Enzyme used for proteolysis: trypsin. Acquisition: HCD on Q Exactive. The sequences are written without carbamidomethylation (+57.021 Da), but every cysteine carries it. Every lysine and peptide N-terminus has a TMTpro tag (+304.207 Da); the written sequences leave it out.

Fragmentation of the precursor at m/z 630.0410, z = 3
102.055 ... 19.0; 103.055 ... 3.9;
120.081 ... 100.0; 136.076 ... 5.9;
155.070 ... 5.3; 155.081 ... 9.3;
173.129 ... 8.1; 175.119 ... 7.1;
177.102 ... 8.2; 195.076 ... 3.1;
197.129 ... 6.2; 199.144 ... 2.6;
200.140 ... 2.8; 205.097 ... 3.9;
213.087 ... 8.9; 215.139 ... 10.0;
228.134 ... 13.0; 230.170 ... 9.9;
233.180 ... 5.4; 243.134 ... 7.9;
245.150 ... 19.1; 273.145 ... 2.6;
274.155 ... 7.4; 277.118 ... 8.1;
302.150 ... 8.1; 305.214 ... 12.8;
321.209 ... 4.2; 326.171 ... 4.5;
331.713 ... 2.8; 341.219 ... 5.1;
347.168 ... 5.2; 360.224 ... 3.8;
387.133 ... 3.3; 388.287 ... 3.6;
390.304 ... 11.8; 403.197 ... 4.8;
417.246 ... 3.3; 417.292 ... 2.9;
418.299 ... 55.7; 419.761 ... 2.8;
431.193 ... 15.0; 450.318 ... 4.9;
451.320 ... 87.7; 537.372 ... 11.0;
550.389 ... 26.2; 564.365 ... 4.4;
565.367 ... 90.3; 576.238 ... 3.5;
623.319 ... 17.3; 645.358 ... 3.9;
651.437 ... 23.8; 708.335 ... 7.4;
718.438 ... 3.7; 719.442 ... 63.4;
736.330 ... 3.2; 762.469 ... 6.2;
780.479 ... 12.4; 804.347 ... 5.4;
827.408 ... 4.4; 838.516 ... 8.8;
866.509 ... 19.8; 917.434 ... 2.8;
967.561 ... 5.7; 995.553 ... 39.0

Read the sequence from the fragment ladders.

The precursor at m/z 630.0410, charge 3+, has a neutral mass of 1887.101 Da.

We read the y series from the C-terminus, starting from water plus a proton (19.018):
y1 451.320: +432.302 = K(+304.21)
y2 550.389: +99.069 = V
y3 651.437: +101.048 = T
y4 780.479: +129.042 = E
Subtract the last y ion from the whole peptide (MH+): 1107.63 = a stretch of undetermined residues

Start at 1.007 (a proton) and follow the b series from the N-terminus:
b1 418.299: +417.292 = L/I with the terminal +304.21
b2 565.367: +147.068 = F
b4 719.442: +154.075 = a gap (could be G + P, in either order)
b5 866.509: +147.067 = F
b6 995.553: +129.044 = E

b 995.553 plus y 780.479 differs from the neutral mass plus two protons by 113.08 = L/I

What the steps support is LF(154.075 Da)FELETVK; they leave the rest open. L is written for L/I.

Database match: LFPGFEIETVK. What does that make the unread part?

154.075 = PG (calculated 154.074)
Peptide mass: 1887.100 Da (calculated).

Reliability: 99%
Ion assignments: 451.320 -> y1 +K | 550.389 -> y2 +V | 651.437 -> y3 +T | 780.479 -> y4 +E | 418.299 -> b1 +L | 565.367 -> b2 +F | 719.442 -> b4 +PG | 866.509 -> b5 +F | 995.553 -> b6 +E | 762.469 -> y4-H2O | 390.304 -> a1 | 537.372 -> a2 | 838.516 -> a5 | 967.561 -> a6 | 155.081 -> internal PG | 177.102 -> internal GF-CO | 205.097 -> internal GF | 215.139 -> internal EI-CO | 243.134 -> internal EI | 277.118 -> internal FE | 302.150 -> internal FPG | 431.193 -> internal PGFE | 102.055 -> imm(E) | 120.081 -> imm(F) | 305.214 -> whole tag